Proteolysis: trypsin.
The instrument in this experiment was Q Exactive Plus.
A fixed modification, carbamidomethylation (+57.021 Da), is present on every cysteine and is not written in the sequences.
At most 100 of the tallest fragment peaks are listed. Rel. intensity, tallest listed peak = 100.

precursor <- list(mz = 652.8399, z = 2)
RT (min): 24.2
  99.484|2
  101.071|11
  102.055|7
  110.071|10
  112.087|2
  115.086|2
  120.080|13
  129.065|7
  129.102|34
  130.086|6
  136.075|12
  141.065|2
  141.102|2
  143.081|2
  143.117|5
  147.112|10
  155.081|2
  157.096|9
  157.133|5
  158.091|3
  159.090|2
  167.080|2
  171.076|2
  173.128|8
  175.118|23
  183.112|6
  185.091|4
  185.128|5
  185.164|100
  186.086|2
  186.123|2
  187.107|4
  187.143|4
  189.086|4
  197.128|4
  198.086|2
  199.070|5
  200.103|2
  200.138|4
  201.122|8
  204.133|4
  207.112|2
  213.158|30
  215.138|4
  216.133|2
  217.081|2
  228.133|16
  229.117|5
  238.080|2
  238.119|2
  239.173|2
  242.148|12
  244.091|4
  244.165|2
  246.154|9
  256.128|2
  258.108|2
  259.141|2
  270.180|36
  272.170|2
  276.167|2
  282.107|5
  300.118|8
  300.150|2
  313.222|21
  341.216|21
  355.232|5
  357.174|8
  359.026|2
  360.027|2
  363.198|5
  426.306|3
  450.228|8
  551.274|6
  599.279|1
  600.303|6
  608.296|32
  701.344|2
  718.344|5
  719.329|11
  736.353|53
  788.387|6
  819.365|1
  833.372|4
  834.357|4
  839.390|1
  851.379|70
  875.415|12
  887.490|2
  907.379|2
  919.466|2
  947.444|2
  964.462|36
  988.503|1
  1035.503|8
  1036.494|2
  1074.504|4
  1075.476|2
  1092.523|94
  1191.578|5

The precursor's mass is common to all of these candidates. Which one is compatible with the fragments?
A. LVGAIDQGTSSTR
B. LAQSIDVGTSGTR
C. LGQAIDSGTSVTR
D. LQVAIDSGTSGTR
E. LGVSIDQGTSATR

Option A, LVGAIDQGTSSTR. The number of matched b and y ions is 14 for A, 4 for B, 3 for C, 6 for D and 5 for E.

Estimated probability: 0.90
Fragment matches:
| m/z | ion |
|---|---|
| 101.071 | Imm-Q |
| 112.087 | Imm-R-NH3 |
| 129.065 | internal-GA |
| 129.102 | internal-VG-CO |
| 157.096 | internal-VG |
| 157.133 | internal-AI-CO |
| 158.091 | y1-NH3 |
| 171.076 | internal-TS-H2O |
| 175.118 | y1 |
| 185.128 | internal-AI |
| 185.164 | a2 |
| 186.086 | internal-QG |
| 189.086 | internal-TS |
| 201.122 | internal-ID-CO |
| 213.158 | b2 |
| 228.133 | internal-VGA |
| 229.117 | internal-ID |
| 242.148 | internal-GAI |
| 244.091 | internal-DQ |
| 259.141 | y2-NH3 |
| 270.180 | b3 |
| 276.167 | y2 |
| 313.222 | a4 |
| 341.216 | b4 |
| 357.174 | internal-IDQ |
| 363.198 | y3 |
| 450.228 | y4 |
| 551.274 | y5 |
| 608.296 | y6 |
| 718.344 | y7-H2O |
| 719.329 | y7-NH3 |
| 736.353 | y7 |
| 833.372 | y8-H2O |
| 834.357 | y8-NH3 |
| 851.379 | y8 |
| 947.444 | y9-NH3 |
| 964.462 | y9 |
| 1035.503 | y10 |
| 1074.504 | y11-H2O |
| 1092.523 | y11 |